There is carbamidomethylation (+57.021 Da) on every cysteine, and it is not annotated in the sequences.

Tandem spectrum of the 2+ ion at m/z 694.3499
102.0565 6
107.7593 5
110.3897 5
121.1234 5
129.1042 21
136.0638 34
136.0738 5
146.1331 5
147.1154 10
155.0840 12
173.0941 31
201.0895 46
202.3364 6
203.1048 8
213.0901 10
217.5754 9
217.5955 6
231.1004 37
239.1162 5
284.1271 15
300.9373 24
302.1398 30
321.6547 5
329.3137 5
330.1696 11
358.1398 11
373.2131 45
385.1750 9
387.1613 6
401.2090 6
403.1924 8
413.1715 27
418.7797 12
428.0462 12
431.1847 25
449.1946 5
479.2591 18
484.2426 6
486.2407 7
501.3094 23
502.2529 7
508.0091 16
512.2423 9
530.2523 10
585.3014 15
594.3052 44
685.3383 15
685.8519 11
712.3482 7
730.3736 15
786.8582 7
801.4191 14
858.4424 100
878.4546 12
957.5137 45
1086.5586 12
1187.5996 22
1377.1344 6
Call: AETEVGANDKPEK
Match confidence: 99%
PTMs: none; Error: +16.2 ppm; Precursor neutral mass: 1386.685 Da; Order not shown by the fragments: A1-E2, N8-D9, P11-E12
Identified fragments:
immonium E: 102.0565
y1-H2O: 129.1042
y1: 147.1154
a2: 173.0941
b2: 201.0895
internal ET-CO: 203.1048
internal ET-H2O: 213.0901
internal ET: 231.1004
b3-H2O: 284.1271
b3: 302.1398
internal TEV: 330.1696
internal GAND: 358.1398
y3: 373.2131
y7^2+: 401.2090
b4-H2O: 413.1715
b4: 431.1847
y9^2+: 479.2591
y4: 501.3094
b5-H2O: 512.2423
b5: 530.2523
y11-H2O^2+: 585.3014
y11^2+: 594.3052
p-H2O^2+: 685.3383
y6: 730.3736
y7: 801.4191
y8: 858.4424
y9: 957.5137
y10: 1086.5586
y11: 1187.5996

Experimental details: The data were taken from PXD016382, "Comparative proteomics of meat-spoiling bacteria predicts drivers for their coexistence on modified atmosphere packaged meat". Protease used: trypsin. Instrument: Q Exactive HF-X; fragmentation: HCD.